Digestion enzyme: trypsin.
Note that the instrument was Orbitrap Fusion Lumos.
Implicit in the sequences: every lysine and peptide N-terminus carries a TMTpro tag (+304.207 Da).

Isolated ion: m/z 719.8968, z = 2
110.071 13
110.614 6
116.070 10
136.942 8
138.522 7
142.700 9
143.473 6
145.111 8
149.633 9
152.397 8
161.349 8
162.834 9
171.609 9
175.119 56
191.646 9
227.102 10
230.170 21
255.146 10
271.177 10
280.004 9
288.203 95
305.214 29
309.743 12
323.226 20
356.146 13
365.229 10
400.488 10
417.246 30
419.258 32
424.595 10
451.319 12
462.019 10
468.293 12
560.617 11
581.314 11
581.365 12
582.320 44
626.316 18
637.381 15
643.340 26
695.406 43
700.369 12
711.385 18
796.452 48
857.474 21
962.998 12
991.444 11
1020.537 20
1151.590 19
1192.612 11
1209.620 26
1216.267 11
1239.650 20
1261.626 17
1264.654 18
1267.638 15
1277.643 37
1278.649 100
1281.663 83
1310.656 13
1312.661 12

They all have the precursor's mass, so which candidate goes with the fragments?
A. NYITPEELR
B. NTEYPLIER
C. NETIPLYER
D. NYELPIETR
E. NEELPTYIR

NYITPEELR, option A. Totals of matched b and y ions: 11 for A, 5 for B, 4 for C, 6 for D and 6 for E.

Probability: 99%
Annotated peaks:
m/z 175.119: y1
m/z 227.102: int. PE
m/z 271.177: y2-NH3
m/z 288.203: y2
m/z 305.214: cleaved tag
m/z 356.146: int. PEE
m/z 417.246: y3
m/z 419.258: b1
m/z 582.320: b2
m/z 626.316: y5-NH3
m/z 643.340: y5
m/z 695.406: b3
m/z 711.385: p-NH3 2+
m/z 796.452: b4
m/z 857.474: y7
m/z 1020.537: y8
m/z 1151.590: b7